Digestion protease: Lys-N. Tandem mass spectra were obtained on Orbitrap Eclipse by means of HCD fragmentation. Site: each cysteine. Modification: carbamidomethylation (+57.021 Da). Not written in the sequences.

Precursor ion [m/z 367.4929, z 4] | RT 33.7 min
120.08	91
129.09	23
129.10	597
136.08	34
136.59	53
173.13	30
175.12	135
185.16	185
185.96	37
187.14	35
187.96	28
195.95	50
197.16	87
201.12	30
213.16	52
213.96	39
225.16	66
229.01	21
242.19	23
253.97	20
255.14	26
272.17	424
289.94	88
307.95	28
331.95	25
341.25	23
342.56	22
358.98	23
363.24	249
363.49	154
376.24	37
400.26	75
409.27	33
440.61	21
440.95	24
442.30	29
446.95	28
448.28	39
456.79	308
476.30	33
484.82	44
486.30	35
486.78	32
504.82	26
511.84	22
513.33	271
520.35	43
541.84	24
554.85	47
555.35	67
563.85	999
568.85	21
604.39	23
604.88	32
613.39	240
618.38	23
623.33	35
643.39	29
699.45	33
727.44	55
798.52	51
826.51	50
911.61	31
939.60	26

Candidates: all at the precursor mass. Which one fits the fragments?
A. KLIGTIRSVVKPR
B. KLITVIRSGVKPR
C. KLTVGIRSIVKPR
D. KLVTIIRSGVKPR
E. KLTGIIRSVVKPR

Candidate D. Ion types: b and y; matched: 9 for A, 11 for B, 12 for C, 17 for D and 10 for E.

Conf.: secure
Fragment ions:
136.59,y2++
173.13,internal-VT-CO
175.12,y1
185.16,internal-LV-CO
201.12,internal-VT
213.16,internal-LV
225.16,b2-NH3
242.19,b2
255.14,y2-NH3
272.17,y2
341.25,b3
342.56,y9+++
363.24,precursor-NH3++++
363.49,precursor-NH3++++ iso1
376.24,y10+++
409.27,y11+++
442.30,b4
446.95,y12+++
448.28,y8-NH3++
456.79,y8++
476.30,b9-NH3++
484.82,b9++
504.82,y9-NH3++
513.33,y9++
554.85,y10-H2O++
555.35,y10-NH3++
563.85,y10++
604.39,y11-H2O++
604.88,y11-NH3++
613.39,y11++
643.39,y6
911.61,b8